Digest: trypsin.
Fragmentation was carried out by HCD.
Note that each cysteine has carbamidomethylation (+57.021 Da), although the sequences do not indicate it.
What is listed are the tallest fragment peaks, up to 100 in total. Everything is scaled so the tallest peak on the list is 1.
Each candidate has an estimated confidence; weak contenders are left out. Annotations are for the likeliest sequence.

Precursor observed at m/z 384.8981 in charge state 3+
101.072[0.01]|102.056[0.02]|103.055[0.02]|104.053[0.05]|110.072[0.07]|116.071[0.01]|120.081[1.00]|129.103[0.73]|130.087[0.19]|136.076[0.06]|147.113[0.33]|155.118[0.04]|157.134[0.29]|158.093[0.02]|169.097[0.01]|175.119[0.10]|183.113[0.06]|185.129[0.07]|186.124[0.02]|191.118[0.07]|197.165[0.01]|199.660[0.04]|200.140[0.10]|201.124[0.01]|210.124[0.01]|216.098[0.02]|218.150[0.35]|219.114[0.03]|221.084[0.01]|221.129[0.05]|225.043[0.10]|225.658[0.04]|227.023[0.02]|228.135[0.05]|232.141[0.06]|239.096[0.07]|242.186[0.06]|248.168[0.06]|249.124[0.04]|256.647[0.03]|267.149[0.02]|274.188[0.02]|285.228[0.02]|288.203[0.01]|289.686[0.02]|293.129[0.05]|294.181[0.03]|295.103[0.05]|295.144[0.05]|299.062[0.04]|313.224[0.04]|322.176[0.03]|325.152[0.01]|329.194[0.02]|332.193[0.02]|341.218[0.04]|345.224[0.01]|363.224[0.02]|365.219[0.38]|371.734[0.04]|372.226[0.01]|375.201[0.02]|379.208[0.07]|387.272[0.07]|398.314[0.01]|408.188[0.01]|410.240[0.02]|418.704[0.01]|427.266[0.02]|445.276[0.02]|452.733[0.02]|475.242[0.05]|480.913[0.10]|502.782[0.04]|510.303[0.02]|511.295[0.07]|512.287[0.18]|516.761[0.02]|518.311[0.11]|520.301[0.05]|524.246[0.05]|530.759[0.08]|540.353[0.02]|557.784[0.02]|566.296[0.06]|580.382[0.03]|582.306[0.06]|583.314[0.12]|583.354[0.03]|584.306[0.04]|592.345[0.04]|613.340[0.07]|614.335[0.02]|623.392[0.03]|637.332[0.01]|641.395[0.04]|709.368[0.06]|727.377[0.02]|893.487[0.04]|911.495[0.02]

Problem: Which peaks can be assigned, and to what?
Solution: 147.113 is y1 +K; 218.150 is y2 +A; 365.219 is y3 +F; 183.113 is y3++; 512.287 is y4 +F; 256.647 is y4++; 613.340 is y5 +T; 727.377 is y6 +N; 911.495 is y8 +AI; 520.301 is y9++ +K; 242.186 is b2 +IK; 313.224 is b3 +A; 540.353 is b5 +IN; 641.395 is b6 +T; 129.103 is y1-H2O; 130.087 is y1-NH3; 200.140 is y2-H2O; 201.124 is y2-NH3; 709.368 is y6-H2O; 893.487 is y8-H2O; 511.295 is y9-H2O++; 623.392 is b6-H2O; 285.228 is a3; 157.134 is internal AI-CO; 185.129 is internal AI; 191.118 is internal FA-CO; 216.098 is internal NT; 219.114 is internal FA; 221.129 is internal TF-CO; 228.135 is internal IN; 249.124 is internal TF; 267.149 is internal FF-CO; 295.144 is internal FF; 427.266 is internal KAIN; 120.081 is immonium F

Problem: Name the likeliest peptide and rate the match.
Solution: IKAINTFFAK
Confidence: 99%